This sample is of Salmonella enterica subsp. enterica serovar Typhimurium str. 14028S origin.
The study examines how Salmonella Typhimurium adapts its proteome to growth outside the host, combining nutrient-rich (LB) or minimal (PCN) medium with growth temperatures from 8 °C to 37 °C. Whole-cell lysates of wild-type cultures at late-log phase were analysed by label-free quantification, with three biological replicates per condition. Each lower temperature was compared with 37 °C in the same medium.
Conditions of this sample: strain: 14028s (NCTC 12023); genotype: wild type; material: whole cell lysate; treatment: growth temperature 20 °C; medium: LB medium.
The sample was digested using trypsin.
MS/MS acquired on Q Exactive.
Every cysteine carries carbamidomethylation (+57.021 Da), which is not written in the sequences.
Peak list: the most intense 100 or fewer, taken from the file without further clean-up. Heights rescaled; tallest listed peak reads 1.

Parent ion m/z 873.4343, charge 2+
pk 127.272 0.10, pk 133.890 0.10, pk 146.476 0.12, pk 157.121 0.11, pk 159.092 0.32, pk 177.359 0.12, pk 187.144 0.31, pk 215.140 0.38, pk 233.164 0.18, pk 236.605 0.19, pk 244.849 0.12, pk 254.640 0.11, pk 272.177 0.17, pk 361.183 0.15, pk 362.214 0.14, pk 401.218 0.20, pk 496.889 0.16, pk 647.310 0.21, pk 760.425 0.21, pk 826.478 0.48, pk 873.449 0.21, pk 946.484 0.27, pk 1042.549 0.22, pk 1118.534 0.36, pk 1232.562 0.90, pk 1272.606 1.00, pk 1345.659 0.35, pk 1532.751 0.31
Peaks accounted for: 361.183: y3 | 647.310: y6 | 946.484: y8 | 1118.534: y10 | 1232.562: y11 | 1345.659: y12 | 215.140: b2 | 401.218: b3 | 187.144: a2 | 159.092: imm. W
Candidate: TLWINGDWITGQGER
Probability: 99%
Lower-ranked matches: none in contention
Modified residues: none
Monoisotopic mass: 1744.8533 Da
Precursor mass error: +0.4 ppm